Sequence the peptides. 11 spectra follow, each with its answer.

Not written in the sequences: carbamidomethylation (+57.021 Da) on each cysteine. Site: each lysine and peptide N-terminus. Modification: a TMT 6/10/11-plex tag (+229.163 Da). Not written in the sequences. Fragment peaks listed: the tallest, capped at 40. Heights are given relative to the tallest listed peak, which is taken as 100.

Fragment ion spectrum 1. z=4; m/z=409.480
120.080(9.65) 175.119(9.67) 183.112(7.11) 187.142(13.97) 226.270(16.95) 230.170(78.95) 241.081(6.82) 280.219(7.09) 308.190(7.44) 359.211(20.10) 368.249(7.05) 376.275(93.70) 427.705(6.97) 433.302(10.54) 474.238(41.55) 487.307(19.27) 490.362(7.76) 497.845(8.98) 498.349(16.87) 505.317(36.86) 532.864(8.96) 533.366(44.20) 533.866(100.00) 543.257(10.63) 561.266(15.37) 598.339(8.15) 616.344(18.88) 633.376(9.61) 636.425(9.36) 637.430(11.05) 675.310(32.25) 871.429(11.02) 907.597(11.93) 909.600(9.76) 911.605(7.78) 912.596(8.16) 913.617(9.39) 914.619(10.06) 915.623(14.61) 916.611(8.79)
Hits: {"EDSNLTLQEK": "99%"}
Molecular formula: C64[13C]8H121N15[15N]2O25
Theoretical neutral mass: 1633.8929 Da
Cleavages seen: 7 of 9
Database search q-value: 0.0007
From protein: Ras GTPase-activating-like protein IQGAP1 (IQGAP1, P46940)
Residues: 1446-1455
Observed mass: 1633.891 Da
Marked peaks:
cleaved tag: 230.170
y3-H2O 2+: 308.190
b1: 359.211
y1: 376.275
b2: 474.238
y2-H2O: 487.307
y2: 505.317
b3-H2O: 543.257
b3: 561.266
y3-NH3: 616.344
y3: 633.376
b4: 675.310
b6-H2O: 871.429

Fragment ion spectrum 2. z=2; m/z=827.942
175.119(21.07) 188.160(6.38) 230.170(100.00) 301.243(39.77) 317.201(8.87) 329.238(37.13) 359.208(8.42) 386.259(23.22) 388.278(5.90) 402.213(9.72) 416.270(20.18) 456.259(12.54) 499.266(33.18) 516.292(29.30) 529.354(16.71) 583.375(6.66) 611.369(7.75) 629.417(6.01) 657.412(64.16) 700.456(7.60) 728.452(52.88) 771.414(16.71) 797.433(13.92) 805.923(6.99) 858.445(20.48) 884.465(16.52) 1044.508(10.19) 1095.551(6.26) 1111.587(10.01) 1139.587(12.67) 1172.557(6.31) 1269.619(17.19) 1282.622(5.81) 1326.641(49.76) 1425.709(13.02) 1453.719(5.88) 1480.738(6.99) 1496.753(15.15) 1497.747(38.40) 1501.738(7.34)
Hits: {"VGPGAGESPGTPPFR": "99%"}
Molecular formula: C71[13C]4H116N19[15N]O22
Theoretical neutral mass: 1653.8678 Da
Cleavages seen: 8 of 14
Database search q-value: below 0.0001
From protein: Gem-associated protein 5 (GEMIN5, Q8TEQ6)
Residues: 41-55
Observed mass: 1653.869 Da
Marked peaks:
y1: 175.119
cleaved tag: 230.170
a1: 301.243
b1: 329.238
b2: 386.259
y3-NH3: 402.213
y4-NH3: 499.266
y4: 516.292
a5: 583.375
b5: 611.369
y7: 771.414
b7: 797.433
y8: 858.445
b8: 884.465
y10: 1044.508
a11: 1111.587
b11: 1139.587
y12: 1172.557
y13: 1269.619
y14: 1326.641

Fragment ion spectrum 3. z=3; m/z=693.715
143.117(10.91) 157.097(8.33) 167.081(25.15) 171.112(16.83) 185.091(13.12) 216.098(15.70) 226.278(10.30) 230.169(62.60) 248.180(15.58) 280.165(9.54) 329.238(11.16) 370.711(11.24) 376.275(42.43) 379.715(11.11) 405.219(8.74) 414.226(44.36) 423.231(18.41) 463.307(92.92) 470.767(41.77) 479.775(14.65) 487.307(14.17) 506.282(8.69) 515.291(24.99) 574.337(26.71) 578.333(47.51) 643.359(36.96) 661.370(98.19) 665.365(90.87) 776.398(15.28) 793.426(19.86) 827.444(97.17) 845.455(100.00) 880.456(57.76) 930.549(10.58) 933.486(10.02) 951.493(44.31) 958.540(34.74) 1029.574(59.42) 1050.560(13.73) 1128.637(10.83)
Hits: {"VSASSPSLAVASQSDSK": "99%"}
Molecular formula: C82[13C]8H153N21[15N]2O32
Theoretical neutral mass: 2078.1261 Da
Cleavages seen: 14 of 16
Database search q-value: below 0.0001
From protein: Glucocorticoid receptor (NR3C1, P04150)
Residues: 41-57
Observed mass: 2078.123 Da
Marked peaks:
int AV-CO: 143.117
int SP-CO: 157.097
int SP-H2O: 167.081
int AV: 171.112
int SP: 185.091
int SQ: 216.098
cleaved tag: 230.169
b1: 329.238
y1: 376.275
y2: 463.307
b3: 487.307
b4: 574.337
y3: 578.333
b5-H2O: 643.359
b5: 661.370
y4: 665.365
y5-NH3: 776.398
y5: 793.426
b7-H2O: 827.444
b7: 845.455
y6: 880.456
a8: 930.549
y7-H2O: 933.486
y7: 951.493
b8: 958.540
b9: 1029.574
y8: 1050.560
b10: 1128.637

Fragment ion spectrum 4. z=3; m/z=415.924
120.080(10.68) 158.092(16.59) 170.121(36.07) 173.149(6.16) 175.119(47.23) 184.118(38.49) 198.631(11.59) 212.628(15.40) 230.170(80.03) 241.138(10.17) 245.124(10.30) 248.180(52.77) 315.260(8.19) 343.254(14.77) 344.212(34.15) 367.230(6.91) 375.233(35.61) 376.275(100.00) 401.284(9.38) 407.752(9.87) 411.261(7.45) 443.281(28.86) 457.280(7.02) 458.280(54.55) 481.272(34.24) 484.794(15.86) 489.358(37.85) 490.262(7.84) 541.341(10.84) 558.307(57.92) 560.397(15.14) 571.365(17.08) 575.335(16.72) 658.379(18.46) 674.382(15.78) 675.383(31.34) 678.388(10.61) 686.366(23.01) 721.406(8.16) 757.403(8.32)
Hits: {"NVDQAIK": "99%"}
Molecular formula: C49[13C]8H98N12[15N]2O16
Theoretical neutral mass: 1244.7494 Da
Cleavages seen: 6 of 6
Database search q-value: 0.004
From protein: Microtubule-actin cross-linking factor 1, isoforms 6/7 (MACF1, O94854)
Residues: 1636-1642
Observed mass: 1244.750 Da
Marked peaks:
cleaved tag: 230.170
b1: 344.212
y1: 376.275
b2: 443.281
y2: 489.358
b3: 558.307
y3: 560.397
b4: 686.366
b5: 757.403

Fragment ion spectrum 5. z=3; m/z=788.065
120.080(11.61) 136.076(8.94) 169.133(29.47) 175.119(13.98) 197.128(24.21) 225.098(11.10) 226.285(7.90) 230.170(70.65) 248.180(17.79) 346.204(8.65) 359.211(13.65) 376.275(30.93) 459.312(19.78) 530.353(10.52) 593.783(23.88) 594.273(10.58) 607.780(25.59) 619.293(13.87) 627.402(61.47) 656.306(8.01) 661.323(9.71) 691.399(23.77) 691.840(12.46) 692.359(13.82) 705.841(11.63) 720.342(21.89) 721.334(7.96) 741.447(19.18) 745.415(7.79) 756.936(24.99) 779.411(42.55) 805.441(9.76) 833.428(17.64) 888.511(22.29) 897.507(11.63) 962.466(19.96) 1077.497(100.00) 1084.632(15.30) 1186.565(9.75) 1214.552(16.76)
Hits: {"EMETLEDHPVFNPAM(ox)K": "99%"}
Molecular formula: C98[13C]8H166N22[15N]2O32S2
Theoretical neutral mass: 2361.1750 Da
Cleavages seen: 12 of 15
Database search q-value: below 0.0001
From protein: ATP-dependent RNA helicase DHX29 (DHX29, Q7Z478)
Residues: 303-318
Observed mass: 2361.173 Da
Marked peaks:
Imm-F: 120.080
int PV-CO: 169.133
int PV: 197.128
cleaved tag: 230.170
y4 2+: 346.204
b1: 359.211
y1: 376.275
y2-CH4SO: 459.312
y3-CH4SO: 530.353
b8 2+: 607.780
b3: 619.293
y4-CH4SO: 627.402
b9 2+: 656.306
y4: 691.399
b10 2+: 705.841
b4: 720.342
y5-CH4SO: 741.447
y5: 805.441
b5: 833.428
y6-CH4SO: 888.511
b6: 962.466
b7: 1077.497
y8-CH4SO: 1084.632
a8: 1186.565
b8: 1214.552

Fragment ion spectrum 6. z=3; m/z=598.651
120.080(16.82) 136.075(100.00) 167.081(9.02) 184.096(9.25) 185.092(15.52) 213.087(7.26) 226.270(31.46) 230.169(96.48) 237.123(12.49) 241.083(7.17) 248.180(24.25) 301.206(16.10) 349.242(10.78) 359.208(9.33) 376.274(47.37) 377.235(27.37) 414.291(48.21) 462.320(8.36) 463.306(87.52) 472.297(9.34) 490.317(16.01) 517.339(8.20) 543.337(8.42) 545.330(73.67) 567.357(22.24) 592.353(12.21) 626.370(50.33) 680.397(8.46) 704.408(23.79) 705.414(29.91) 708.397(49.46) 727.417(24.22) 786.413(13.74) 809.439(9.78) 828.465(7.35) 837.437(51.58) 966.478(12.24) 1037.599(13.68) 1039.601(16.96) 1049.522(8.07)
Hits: {"AIMYEETTYSK": "99%"}
Molecular formula: C75[13C]8H130N14[15N]2O25S
Theoretical neutral mass: 1792.9323 Da
Cleavages seen: 10 of 10
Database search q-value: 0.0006
From protein: DNA mismatch repair protein Msh6 (MSH6, P52701)
Residues: 842-852
Observed mass: 1792.931 Da
Marked peaks:
Imm-Y: 136.075
cleaved tag: 230.169
b1: 301.206
y1: 376.274
b2: 414.291
y2: 463.306
a3: 517.339
b3: 545.330
y3: 626.370
a4: 680.397
b4: 708.397
y4: 727.417
a5: 809.439
y5: 828.465
b5: 837.437
b6: 966.478
b7-H2O: 1049.522

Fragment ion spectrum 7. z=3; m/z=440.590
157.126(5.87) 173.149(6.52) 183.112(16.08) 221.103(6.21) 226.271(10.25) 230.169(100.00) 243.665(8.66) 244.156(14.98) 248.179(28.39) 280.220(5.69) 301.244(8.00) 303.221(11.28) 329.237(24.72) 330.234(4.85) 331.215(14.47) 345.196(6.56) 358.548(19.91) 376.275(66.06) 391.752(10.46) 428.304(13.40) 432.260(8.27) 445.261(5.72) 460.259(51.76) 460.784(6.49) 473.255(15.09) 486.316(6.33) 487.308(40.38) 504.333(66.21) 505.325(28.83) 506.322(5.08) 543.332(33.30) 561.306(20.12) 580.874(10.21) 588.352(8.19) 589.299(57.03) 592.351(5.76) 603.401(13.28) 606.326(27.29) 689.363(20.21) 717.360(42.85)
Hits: {"TEEQVQK": "99%"}
Molecular formula: C51[13C]8H100N12[15N]2O19
Theoretical neutral mass: 1318.7498 Da
Cleavages seen: 6 of 6
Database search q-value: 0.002
Observed mass: 1318.748 Da
Marked peaks:
cleaved tag: 230.169
y2-NH3 2+: 244.156
a1: 303.221
b1: 331.215
y1: 376.275
a2: 432.260
b2: 460.259
y2-NH3: 487.308
y2: 504.333
a3: 561.306
b3: 589.299
y3: 603.401
a4: 689.363
b4: 717.360

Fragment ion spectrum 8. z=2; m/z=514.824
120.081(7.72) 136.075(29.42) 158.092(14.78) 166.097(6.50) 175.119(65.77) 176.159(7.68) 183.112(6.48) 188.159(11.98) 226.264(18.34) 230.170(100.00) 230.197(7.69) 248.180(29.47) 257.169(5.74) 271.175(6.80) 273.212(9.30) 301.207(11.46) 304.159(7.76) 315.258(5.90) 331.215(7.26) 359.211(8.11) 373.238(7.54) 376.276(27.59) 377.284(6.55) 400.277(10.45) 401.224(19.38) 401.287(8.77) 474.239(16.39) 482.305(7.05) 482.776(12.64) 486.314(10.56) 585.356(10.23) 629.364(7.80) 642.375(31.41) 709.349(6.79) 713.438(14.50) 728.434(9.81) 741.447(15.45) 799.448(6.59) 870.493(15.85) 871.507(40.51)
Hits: {"AVGQGVLR": "99%"}
Molecular formula: C42[13C]4H82N13[15N]O12
Theoretical neutral mass: 1027.6341 Da
Cleavages seen: 6 of 7
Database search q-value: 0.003
From protein: AP-5 complex subunit zeta-1 (AP5Z1, O43299)
Residues: 131-138
Observed mass: 1027.633 Da
Marked peaks:
y1-NH3: 158.092
y1: 175.119
cleaved tag: 230.170
y2-NH3: 271.175
a1: 273.212
b1: 301.207
b2: 400.277
b4: 585.356
y6: 629.364
b5: 642.375
y7: 728.434
b6: 741.447

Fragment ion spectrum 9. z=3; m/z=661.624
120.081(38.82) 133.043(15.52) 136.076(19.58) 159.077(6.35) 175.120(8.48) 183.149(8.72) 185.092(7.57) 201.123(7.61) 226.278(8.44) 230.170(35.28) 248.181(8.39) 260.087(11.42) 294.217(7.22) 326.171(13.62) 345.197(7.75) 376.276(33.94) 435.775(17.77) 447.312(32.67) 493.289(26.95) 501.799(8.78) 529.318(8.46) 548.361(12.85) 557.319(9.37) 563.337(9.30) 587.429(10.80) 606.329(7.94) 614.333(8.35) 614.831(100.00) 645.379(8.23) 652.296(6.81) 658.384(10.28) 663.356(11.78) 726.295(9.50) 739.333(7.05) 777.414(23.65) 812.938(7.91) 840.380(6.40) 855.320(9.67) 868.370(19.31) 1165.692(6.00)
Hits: {"DFCSEFLENCYNR": "99%"}
Molecular formula: C82[13C]4H124N21[15N]O28S2
Theoretical neutral mass: 1981.8501 Da
Cleavages seen: 6 of 12
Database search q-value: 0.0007
From protein: Protein timeless homolog (TIMELESS, Q9UNS1)
Residues: 344-356
Observed mass: 1981.850 Da
Marked peaks:
Imm-F: 120.081
Imm-C(cam): 133.043
Imm-Y: 136.076
y1: 175.120
cleaved tag: 230.170
b1: 345.197
b3: 652.296
y5: 726.295
b4: 739.333
a5: 840.380
b5: 868.370

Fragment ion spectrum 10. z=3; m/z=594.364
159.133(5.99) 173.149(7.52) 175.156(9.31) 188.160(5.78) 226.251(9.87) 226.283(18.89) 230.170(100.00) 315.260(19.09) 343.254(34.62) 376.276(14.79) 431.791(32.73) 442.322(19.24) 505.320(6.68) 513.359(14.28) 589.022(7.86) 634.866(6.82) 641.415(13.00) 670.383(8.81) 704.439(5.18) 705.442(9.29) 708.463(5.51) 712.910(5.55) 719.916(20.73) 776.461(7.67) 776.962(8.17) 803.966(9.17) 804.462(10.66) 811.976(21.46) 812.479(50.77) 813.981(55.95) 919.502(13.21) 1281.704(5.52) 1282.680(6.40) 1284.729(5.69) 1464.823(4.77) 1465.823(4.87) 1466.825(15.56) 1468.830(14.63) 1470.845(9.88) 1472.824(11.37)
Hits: {"IVAQYDKEK": "99%"}
Molecular formula: C73[13C]12H140N15[15N]3O22
Theoretical neutral mass: 1780.0703 Da
Cleavages seen: 7 of 8
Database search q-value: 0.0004
From protein: 1-phosphatidylinositol 4,5-bisphosphate phosphodiesterase beta-4 (PLCB4, Q15147)
Residues: 964-972
Observed mass: 1780.070 Da
Marked peaks:
cleaved tag: 230.170
a1: 315.260
b1: 343.254
y1: 376.276
y3 2+: 431.791
b2: 442.322
y2: 505.320
b3: 513.359
y6 2+: 634.866
b4: 641.415
y7 2+: 670.383
y8 2+: 719.916
b6: 919.502

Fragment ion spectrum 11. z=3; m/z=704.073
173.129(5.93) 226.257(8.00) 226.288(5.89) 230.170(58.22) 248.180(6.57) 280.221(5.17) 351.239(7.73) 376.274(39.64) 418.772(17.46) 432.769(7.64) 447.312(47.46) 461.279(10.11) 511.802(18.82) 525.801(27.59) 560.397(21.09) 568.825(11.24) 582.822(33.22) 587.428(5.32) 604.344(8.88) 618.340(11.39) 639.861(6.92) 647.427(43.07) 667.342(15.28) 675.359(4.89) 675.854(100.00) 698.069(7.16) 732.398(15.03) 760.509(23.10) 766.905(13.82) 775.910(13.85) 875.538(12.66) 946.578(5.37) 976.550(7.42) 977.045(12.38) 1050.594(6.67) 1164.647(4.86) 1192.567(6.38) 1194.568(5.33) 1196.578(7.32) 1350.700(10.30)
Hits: {"KNYGENADLSLAK": "99%"}
Molecular formula: C85[13C]12H159N20[15N]3O28
Theoretical neutral mass: 2109.2039 Da
Cleavages seen: 12 of 12
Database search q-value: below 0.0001
From protein: [F-actin]-monooxygenase MICAL2 (MICAL2, O94851)
Residues: 634-646
Observed mass: 2109.197 Da
Marked peaks:
cleaved tag: 230.170
b2 2+: 351.239
y1: 376.274
b3 2+: 432.769
y2: 447.312
b4 2+: 461.279
b5 2+: 525.801
y3: 560.397
b6 2+: 582.822
b1: 587.428
b7 2+: 618.340
y4: 647.427
b8-NH3 2+: 667.342
b8 2+: 675.854
precursor-H2O 3+: 698.069
b9 2+: 732.398
y5: 760.509
b10-H2O 2+: 766.905
b10 2+: 775.910
y6: 875.538
y7: 946.578
b5: 1050.594
b6: 1164.647
b8: 1350.700

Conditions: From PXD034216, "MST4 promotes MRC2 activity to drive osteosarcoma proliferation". This sample is of Homo sapiens origin. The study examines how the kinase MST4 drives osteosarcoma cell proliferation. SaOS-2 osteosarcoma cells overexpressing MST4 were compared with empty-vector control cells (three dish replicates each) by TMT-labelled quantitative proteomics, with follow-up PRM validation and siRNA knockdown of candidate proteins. Conditions of this sample: strain: SaOS-2; material: osteosarcoma cells; tmt mix: MST4 overexpression and empty vector control, three replicates each. Proteins were cut into peptides with trypsin. Acquired on Orbitrap Fusion with HCD.